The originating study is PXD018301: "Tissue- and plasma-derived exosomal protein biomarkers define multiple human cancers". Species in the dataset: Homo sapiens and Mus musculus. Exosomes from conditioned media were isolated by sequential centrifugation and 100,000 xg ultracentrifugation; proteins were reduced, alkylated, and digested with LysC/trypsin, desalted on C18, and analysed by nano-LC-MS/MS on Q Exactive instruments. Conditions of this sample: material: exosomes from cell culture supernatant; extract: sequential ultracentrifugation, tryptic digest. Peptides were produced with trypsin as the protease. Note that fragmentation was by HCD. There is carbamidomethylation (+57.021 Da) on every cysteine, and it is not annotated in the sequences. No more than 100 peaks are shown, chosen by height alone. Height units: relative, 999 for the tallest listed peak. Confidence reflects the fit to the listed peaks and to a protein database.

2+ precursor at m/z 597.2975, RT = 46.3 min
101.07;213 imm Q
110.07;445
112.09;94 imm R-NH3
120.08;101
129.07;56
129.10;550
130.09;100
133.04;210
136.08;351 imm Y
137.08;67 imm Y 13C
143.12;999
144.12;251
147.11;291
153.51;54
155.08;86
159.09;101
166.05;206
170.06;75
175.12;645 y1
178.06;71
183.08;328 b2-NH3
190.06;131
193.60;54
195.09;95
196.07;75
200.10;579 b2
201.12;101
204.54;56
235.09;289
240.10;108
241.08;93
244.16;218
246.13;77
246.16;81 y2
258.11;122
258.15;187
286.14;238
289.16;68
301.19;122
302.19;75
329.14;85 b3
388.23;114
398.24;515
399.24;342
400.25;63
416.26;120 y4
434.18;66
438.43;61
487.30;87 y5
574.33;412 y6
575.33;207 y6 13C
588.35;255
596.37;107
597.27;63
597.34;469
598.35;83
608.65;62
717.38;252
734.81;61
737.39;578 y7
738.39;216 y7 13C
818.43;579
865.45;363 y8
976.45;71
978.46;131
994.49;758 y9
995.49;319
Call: AQEQYSAAVAR, 0.99
Modifications: none
Calculated monoisotopic mass: 1192.5836 Da
Error: -2.7 ppm
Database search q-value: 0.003
Protein: Inter-alpha-trypsin inhibitor heavy chain H4 (ITIH4, Q3T052)
Location: 102-112
Protein's organism: Bos taurus
Specificity: one end was not made by the enzyme